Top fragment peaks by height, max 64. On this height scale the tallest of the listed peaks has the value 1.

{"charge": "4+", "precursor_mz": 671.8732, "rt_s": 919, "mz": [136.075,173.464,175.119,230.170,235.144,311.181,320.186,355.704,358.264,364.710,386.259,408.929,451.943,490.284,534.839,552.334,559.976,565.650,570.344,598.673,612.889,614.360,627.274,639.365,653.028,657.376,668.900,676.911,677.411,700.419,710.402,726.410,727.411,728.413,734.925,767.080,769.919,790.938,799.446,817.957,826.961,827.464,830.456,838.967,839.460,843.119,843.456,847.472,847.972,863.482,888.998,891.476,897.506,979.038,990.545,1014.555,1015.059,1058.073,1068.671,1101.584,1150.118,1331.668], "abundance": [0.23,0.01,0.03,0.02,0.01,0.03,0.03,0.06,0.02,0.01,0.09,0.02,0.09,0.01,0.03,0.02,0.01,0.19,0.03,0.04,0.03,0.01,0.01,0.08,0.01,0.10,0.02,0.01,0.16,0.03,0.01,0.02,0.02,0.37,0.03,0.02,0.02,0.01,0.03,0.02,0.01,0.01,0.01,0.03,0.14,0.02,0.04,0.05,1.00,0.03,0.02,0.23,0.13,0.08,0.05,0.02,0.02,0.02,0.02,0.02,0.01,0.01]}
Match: (+229.16)-GVPSSAYVPEDERPK(+229.16)PALSAR (0.99)
Modifications: a TMT 6/10/11-plex tag on the N-terminus and a TMT 6/10/11-plex tag on K15 | Calculated monoisotopic mass: 2683.4699 Da | Error: -2.3 ppm | Bond coverage: 14 of 20 | Source protein: RNB domain-containing protein (CTHT_0027950, G0S7F4) | Residues: 1169-1189 | Organism: Chaetomium thermophilum | Neutral mass: 2683.464 Da | Residues whose order the peaks leave open: G1-V2, P14-K15, P16-A20
Peak assignments:
| m/z | ion |
|---|---|
| 847.972 | y13^2+ |
| 728.413 | b6 |
| 891.476 | b7 |
| 136.075 | imm. Y |
| 565.650 | y13^3+ |
| 677.411 | y10^2+ |
| 839.460 | y13-17^2+ |
| 897.506 | y14^2+ |
| 657.376 | b5 |
| 386.259 | b2 |
| 451.943 | y10^3+ |
| 979.038 | y15^2+ |
| 639.365 | b5-18 |
| 990.545 | b8 |
| 598.673 | y14^3+ |
| 700.419 | a6 |
| 799.446 | y12^2+ |
| 175.119 | y1 |
| 734.925 | y11^2+ |
| 863.482 | a7 |
| 570.344 | b4 |
| 612.889 | y9^2+ |
| 838.967 | y13-18^2+ |
| 534.839 | y8^2+ |
| 1015.059 | y16^2+ M+1 |
| 552.334 | b4-18 |
| 1068.671 | y8 |
| 358.264 | a2 |
| 1058.073 | y17^2+ |
| 668.900 | y10-17^2+ |
| 767.080 | y19^3+ |
| 230.170 | cleaved tag |
| 408.929 | y9^3+ |
| 1014.555 | y16^2+ |
| 1101.584 | y18^2+ |
| 888.998 | y14-17^2+ |
| 726.410 | y11-17^2+ |
| 653.028 | y15^3+ |
| 710.402 | b6-18 |
| 614.360 | y6 |
| 1331.668 | b11 |
| 1150.118 | y19^2+ |
| 627.274 | int. PEDER |
| 490.284 | y11^3+ |
| 790.938 | y12-17^2+ |

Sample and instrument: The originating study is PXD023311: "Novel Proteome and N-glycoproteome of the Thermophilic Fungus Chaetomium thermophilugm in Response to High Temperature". Sample species: Thermochaetoides thermophila. The sample: strain: CGMCC 3.17990; material: mycelium; medium: CCM medium; time: 3 days growth; temperature: 30, 50 and 55 °C mixed in one TMT set; fraction: 5. Digested with trypsin. The fragmentation method was HCD, and the measurements were made on Q Exactive Plus.